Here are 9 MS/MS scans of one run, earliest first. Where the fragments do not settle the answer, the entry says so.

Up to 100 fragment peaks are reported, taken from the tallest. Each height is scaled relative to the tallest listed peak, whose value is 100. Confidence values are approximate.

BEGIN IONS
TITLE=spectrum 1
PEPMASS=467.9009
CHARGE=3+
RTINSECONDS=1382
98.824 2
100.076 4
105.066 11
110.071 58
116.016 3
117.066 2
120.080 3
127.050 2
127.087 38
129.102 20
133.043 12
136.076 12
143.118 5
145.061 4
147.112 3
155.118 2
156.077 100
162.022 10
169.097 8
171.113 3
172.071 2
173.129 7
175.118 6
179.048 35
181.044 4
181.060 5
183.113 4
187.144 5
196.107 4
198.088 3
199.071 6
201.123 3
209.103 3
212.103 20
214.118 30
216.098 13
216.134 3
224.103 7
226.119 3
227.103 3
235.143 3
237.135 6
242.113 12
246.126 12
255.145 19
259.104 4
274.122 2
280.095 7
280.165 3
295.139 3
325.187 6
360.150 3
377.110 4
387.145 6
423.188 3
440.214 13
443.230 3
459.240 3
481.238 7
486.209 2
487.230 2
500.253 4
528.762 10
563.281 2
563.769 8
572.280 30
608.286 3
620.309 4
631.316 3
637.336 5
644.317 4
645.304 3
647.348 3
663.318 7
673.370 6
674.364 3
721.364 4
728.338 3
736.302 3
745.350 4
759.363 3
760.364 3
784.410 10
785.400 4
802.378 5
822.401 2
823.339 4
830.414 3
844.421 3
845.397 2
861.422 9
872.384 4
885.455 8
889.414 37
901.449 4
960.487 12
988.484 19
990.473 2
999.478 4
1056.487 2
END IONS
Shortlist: no confident match
Measured neutral mass: 1400.681 Da

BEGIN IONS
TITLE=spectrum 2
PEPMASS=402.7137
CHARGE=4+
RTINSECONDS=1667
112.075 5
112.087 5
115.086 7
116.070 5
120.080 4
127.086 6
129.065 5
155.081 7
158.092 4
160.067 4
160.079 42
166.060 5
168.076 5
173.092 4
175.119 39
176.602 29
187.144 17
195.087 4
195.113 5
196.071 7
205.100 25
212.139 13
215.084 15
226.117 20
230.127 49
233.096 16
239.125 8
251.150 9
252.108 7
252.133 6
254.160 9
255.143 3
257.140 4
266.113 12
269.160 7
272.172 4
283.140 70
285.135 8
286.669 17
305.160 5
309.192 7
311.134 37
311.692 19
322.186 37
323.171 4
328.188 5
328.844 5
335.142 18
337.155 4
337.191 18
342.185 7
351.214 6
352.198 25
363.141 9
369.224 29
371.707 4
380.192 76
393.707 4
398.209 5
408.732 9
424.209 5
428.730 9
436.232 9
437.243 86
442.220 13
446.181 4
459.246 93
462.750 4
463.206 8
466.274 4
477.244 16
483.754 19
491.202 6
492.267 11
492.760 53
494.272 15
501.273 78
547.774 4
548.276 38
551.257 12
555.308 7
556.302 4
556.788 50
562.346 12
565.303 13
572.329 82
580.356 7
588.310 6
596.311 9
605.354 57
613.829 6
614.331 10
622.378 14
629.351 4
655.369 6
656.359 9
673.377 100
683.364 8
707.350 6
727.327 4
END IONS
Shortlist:
#1 EQ[Deamidated]TRYKATGLHFR (prob. 45%)
#2 EQTRYKATGLHFR selected as M+1 (prob. 10%)
Either deamidation, or the instrument picked a heavier isotope.
Measured neutral mass: 1606.826 Da
Explained peaks (top candidate):
immonium R-NH3: 112.087
immonium F: 120.080
y1-NH3: 158.092
y1: 175.119
y3(2+): 230.127
y4(2+): 286.669
y2-NH3: 305.160
y2: 322.186
precursor-H2O(4+): 398.209
y3-NH3: 442.220
y3: 459.246
y4-NH3: 555.308
y4: 572.329
y5: 629.351

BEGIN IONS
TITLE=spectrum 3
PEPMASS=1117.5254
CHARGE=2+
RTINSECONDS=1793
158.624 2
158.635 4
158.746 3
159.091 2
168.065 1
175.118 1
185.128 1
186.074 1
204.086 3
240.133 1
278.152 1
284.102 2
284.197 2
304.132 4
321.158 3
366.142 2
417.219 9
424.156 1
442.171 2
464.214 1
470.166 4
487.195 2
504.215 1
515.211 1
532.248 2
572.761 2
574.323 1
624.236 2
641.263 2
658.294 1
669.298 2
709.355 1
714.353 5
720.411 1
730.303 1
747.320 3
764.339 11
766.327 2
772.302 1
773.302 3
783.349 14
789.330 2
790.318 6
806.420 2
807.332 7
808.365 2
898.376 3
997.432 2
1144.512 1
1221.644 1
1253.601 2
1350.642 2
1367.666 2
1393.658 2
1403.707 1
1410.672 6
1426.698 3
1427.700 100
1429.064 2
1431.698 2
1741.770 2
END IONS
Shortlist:
#1 GFM[Oxidation]PSDRALVFVDNHDNQR (prob. 90%)
#2 GFMP[Oxidation]SDRALVFVDNHDNQR (prob. 5%)
Same sequence; the site is what is uncertain.
Modifications: oxidation on M3
Error: +1.3 ppm
Measured neutral mass: 2233.036 Da
Stretches of unproven order: G1-R7, A8-V10, N17-Q18
Explained peaks (top candidate):
y1: 175.118
internal AL: 185.128
internal ALV: 284.197
y3: 417.219
y4-NH3: 515.211
y4: 532.248
y9(2+): 572.761
y5: 669.298
y12(2+): 714.353
y6-NH3: 766.327
y6: 783.349
b7-H2O: 789.330
b7-NH3: 790.318
b7: 807.332
y7: 898.376
y8: 997.432
y9: 1144.512
y12-NH3: 1410.672
y12: 1427.700

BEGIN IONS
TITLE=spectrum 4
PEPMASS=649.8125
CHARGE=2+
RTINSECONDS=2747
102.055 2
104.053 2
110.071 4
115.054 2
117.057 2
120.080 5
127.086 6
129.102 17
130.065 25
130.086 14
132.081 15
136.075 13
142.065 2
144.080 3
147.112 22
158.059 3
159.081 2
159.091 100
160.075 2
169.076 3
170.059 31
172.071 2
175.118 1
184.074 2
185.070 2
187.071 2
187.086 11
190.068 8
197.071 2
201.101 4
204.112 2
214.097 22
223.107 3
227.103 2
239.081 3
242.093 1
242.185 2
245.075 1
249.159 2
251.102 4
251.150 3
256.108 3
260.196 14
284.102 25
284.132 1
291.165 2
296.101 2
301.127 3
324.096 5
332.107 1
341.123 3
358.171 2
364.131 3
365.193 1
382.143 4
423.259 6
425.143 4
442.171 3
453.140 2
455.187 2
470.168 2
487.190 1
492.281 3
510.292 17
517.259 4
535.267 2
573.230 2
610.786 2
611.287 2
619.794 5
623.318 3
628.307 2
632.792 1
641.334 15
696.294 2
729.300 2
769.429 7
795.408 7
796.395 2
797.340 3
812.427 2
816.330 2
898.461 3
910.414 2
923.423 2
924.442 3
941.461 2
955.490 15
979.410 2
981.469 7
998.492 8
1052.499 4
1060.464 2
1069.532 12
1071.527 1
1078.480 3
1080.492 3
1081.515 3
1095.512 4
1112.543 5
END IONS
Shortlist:
#1 WNGEK[Carbamyl]MSYLK (prob. 90%)
Modifications: carbamylation on K5
Error: -1.6 ppm
Measured neutral mass: 1297.610 Da
Stretches of unproven order: none
Explained peaks:
immonium E: 102.055
immonium M: 104.053
y1-H2O: 129.102
y1-NH3: 130.086
immonium Y: 136.075
y1: 147.112
immonium W: 159.091
internal NG: 172.071
internal GE: 187.071
internal SY-CO: 223.107
y2-H2O: 242.185
internal SY: 251.102
y2: 260.196
b2-NH3: 284.102
b2: 301.127
b3-NH3: 341.123
internal GEK[Carbamyl]: 358.171
internal MSY-H2O: 364.131
internal MSY: 382.143
y3: 423.259
b4-NH3: 470.168
b4: 487.190
y4-H2O: 492.281
y4: 510.292
y5-H2O: 623.318
y5: 641.334
y6-NH3: 795.408
y6: 812.427
y7-NH3: 924.442
y7: 941.461
y8-NH3: 981.469
y8: 998.492
y9-NH3: 1095.512
y9: 1112.543

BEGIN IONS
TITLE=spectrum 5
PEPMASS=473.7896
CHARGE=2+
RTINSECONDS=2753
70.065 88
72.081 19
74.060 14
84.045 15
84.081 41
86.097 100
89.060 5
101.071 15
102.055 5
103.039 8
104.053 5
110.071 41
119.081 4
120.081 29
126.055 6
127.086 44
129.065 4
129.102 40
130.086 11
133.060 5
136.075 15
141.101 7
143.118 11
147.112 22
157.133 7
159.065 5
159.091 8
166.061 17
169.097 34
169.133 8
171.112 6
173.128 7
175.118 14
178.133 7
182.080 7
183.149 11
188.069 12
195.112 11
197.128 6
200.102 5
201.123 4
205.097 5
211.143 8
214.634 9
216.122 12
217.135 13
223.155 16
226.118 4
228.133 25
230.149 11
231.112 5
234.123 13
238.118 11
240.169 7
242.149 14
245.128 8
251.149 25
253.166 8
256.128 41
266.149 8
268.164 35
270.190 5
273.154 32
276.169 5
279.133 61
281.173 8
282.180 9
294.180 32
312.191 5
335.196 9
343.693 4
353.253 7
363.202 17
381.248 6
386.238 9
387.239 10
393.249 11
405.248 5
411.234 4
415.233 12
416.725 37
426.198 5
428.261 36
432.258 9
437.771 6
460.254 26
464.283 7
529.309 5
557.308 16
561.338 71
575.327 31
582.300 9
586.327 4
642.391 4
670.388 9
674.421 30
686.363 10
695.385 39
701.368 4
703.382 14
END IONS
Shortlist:
#1 TK[Carbamyl]IPAVFK (prob. 90%)
Modifications: carbamylation on K2
Error: -0.1 ppm
Measured neutral mass: 945.565 Da
Stretches of unproven order: T1-K2
Explained peaks:
immonium P: 70.065
immonium V: 72.081
a1: 74.060
immonium K-NH3: 84.081
immonium L/I: 86.097
immonium F: 120.081
y1-H2O: 129.102
y1-NH3: 130.086
y1: 147.112
b4(2+): 242.149
b2-NH3: 256.128
internal PAV: 268.164
b2: 273.154
y2-H2O: 276.169
y5(2+): 281.173
internal IPA: 282.180
y2: 294.180
internal IPAV: 381.248
b3: 386.238
y3: 393.249
internal PAVF: 415.233
y4: 464.283
y5: 561.338
y6: 674.421

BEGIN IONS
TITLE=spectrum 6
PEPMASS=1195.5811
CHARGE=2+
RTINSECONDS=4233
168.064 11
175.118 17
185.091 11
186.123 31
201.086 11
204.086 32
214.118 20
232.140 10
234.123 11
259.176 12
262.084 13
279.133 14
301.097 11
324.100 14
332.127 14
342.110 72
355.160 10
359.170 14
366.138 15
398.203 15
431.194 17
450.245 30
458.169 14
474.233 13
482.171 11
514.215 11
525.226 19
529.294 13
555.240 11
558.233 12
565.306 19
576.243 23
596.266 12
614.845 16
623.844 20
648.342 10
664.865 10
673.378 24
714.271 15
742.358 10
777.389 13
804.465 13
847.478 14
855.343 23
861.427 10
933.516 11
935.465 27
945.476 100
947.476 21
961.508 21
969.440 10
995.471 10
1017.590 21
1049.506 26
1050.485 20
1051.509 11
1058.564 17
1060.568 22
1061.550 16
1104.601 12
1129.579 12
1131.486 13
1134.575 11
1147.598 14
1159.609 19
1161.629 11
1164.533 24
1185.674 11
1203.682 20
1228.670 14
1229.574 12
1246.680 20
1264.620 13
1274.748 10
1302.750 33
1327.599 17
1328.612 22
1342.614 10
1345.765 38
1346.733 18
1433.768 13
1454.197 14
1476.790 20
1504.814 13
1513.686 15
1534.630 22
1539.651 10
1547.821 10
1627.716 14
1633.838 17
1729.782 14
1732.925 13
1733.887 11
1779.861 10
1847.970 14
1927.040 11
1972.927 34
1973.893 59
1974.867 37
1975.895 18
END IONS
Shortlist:
#1 LAGK[Carbamyl]PTHVNVSVVMAEVDGTC[Carbamidomethyl]Y (prob. 40%)
Measured neutral mass: 2389.148 Da
Explained peaks:
y2-H2O: 324.100
y2: 342.110
y4-H2O: 482.171
b11-H2O(2+): 565.306
b12-H2O(2+): 614.845
b12(2+): 623.844
b13-NH3(2+): 664.865
b13(2+): 673.378
y6: 714.271
b8: 847.478
a9: 933.516
b9: 961.508
b12-H2O: 1228.670
b12: 1246.680
b14: 1476.790
b15: 1547.821

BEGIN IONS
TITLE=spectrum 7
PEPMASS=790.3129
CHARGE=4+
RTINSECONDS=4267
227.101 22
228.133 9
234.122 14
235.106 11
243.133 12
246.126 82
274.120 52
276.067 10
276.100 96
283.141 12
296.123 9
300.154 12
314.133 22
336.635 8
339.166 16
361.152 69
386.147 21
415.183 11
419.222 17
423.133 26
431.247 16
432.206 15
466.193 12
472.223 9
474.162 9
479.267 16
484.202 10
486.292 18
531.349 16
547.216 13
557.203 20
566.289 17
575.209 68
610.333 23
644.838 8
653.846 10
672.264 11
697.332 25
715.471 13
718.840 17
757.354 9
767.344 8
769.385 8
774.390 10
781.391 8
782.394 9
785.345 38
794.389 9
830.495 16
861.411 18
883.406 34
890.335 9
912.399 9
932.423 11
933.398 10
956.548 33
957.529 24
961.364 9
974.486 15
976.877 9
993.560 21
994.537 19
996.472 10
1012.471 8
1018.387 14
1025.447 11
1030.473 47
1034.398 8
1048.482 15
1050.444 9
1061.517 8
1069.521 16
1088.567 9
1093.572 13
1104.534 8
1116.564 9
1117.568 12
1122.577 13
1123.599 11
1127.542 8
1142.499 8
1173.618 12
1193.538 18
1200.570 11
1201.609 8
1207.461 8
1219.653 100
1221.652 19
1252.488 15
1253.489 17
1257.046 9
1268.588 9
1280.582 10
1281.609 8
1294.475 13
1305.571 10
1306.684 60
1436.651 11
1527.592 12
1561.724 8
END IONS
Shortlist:
#1 TPDTC[Carbamidomethyl]PLFC[Carbamidomethyl]DFYNPHGGC[Carbamidomethyl]EWHYQPC[Carbamidomethyl] (prob. 90%)
Modifications: carbamidomethylation on C5, carbamidomethylation on C9, carbamidomethylation on C18 and carbamidomethylation on C25
Error: -0.8 ppm
Measured neutral mass: 3157.222 Da
Stretches of unproven order: T1-D3, C9-D10, F11-N13, P14-H15, G16-Q23, P24-C25
Explained peaks:
y2: 276.100
b3-H2O: 296.123
b3: 314.133
y3-H2O: 386.147
b4: 415.183
a5: 547.216
b5-H2O: 557.203
b5: 575.209
b6: 672.264
a7: 757.354
b7-H2O: 767.344
b7: 785.345
b8: 932.423
b15(2+): 933.398
b10: 1207.461
y12: 1527.592

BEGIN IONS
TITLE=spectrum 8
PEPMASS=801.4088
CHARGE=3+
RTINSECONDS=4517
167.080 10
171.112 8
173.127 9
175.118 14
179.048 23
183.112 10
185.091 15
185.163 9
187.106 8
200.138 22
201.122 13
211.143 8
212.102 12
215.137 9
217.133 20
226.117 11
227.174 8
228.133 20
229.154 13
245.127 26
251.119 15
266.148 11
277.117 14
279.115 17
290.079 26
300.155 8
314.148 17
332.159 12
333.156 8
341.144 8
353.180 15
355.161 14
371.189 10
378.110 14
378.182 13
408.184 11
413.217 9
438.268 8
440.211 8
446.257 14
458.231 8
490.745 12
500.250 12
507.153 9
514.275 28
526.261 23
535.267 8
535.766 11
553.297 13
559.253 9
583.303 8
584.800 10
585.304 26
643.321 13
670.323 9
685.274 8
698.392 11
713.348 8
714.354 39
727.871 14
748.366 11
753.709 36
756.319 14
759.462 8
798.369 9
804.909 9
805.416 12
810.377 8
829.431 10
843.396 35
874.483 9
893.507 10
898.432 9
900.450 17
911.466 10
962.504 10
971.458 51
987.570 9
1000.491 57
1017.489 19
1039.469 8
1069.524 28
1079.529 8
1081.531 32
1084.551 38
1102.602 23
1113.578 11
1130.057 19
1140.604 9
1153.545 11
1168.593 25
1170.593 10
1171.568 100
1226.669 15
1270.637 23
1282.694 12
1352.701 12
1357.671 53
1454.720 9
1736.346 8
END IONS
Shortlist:
#1 LLNN[Deamidated]MHEKTRDSSDIETAVVK selected as M+1 (prob. 15%)
#2 LLN[Deamidated]NMHEKTRDSSDIETAVVK selected as M+1 (prob. 10%)
#3 LLNNMHEKTRDSSDIETAVVK selected as M+2 (prob. 10%)
Either deamidation, or the instrument picked a heavier isotope.
Measured neutral mass: 2401.205 Da (M+1 peak)
Explained peaks (top candidate):
y3(2+): 173.127
b2: 227.174
y2-NH3: 229.154
y7: 759.462
y8: 874.483
b19-H2O(2+): 1069.524
y19-NH3(2+): 1079.529

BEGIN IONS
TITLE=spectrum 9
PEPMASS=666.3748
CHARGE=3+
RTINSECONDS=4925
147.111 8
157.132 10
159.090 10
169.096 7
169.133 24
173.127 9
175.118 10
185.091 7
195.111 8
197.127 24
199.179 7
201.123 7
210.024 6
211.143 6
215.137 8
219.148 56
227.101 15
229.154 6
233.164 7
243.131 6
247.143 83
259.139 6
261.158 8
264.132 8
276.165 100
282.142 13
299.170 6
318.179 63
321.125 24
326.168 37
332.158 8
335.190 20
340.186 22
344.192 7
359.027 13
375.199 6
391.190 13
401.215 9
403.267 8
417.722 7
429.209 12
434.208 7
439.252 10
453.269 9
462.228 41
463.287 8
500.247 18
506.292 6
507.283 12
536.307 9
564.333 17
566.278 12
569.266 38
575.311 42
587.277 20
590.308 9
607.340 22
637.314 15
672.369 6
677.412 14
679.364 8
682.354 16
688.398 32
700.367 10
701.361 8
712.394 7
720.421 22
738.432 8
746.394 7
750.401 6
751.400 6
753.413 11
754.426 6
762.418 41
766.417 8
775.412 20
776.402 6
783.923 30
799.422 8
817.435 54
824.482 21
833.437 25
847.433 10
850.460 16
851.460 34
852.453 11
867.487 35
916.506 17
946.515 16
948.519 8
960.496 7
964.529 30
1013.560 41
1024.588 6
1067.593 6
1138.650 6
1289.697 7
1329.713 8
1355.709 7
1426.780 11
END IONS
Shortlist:
#1 VFAIPPSFASIFLTK[Carbamyl]STK (prob. 85%)
Modifications: carbamylation on K15
Error: -0.4 ppm
Measured neutral mass: 1996.103 Da
Stretches of unproven order: V1-F2, P5-S7, S10-I11, S16-T17
Explained peaks:
y1: 147.111
a2: 219.148
b2: 247.143
internal PPS-H2O: 264.132
internal PPS: 282.142
b3: 318.179
internal PSF: 332.158
y3: 335.190
internal PPSF: 429.209
internal PPSFA: 500.247
y4: 506.292
internal PPSFAS: 587.277
y5-NH3: 590.308
y5: 607.340
b7: 712.394
y6: 720.421
y14-NH3(2+): 775.412
y14(2+): 783.923
y7-NH3: 850.460
y7: 867.487
y9: 1067.593
y10: 1138.650
y12-NH3: 1355.709

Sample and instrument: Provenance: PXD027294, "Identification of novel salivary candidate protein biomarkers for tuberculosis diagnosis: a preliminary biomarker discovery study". Source species: Homo sapiens. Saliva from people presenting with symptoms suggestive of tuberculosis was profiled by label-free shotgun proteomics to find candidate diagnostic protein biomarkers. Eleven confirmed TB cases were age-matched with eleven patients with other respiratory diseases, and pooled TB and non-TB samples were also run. Salivary proteins methanol/chloroform precipitated, FASP trypsin digestion, C18 desalting; nanoLC C18 (60 min 6-40% acetonitrile gradient) on Q Exactive Orbitrap, top-10 data-dependent acquisition, positive mode. Conditions of this sample: material: saliva. Enzyme used for proteolysis: trypsin. Instrument: Q Exactive; fragmentation: HCD.